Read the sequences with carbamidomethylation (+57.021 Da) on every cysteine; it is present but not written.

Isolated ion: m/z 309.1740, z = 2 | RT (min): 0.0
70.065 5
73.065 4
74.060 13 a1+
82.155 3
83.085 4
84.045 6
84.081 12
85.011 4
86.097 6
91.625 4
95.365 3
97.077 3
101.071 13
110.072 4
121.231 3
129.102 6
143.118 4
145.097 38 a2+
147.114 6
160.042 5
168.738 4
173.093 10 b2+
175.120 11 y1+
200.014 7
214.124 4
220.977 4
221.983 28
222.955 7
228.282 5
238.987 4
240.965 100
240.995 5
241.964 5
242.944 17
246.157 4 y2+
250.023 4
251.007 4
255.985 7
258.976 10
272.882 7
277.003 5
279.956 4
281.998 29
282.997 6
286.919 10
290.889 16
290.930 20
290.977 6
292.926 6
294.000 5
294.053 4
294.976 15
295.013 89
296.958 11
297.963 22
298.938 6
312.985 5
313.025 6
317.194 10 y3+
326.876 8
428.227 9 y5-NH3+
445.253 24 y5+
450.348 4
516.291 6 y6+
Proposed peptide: TAAGAAR [90%]
Mods: none
Molecular formula: C24H44N10O9
Calculated monoisotopic mass: 616.3293 Da
Mass error: +6.8 ppm
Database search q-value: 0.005
Source protein: Uncharacterized protein (A0A8R2R608)
Stretches of unproven order: A3-G4

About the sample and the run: The sample material stems from Bombyx mori. Sample conditions: material: whole animal; time: egg, freshly laid (white); stage: egg. Protease used: trypsin. Acquisition details: instrument Orbitrap Exploris 480, fragmentation HCD.